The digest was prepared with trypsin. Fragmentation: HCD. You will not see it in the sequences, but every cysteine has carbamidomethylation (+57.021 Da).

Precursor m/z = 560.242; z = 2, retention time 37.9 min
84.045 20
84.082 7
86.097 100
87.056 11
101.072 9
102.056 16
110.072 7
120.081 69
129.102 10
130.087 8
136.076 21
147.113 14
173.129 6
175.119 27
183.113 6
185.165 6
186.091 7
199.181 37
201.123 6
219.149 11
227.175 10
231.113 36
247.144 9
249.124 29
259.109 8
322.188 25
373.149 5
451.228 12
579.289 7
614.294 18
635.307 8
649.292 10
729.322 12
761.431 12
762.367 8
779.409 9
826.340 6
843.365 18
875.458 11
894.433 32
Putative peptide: EFNDYEFR [confident, 99%]
Modified residues: none; Cleavages seen: 6 of 7; Precursor neutral mass: 1118.469 Da
Ions assigned: 84.045 imm. E-H2O; 87.056 imm. N; 102.056 a1; 120.081 imm. F; 136.076 imm. Y; 175.119 y1; 249.124 a2; 259.109 b2-H2O; 322.188 y2; 373.149 b3-H2O; 451.228 y3; 614.294 y4; 729.322 y5; 826.340 y6-NH3; 843.365 y6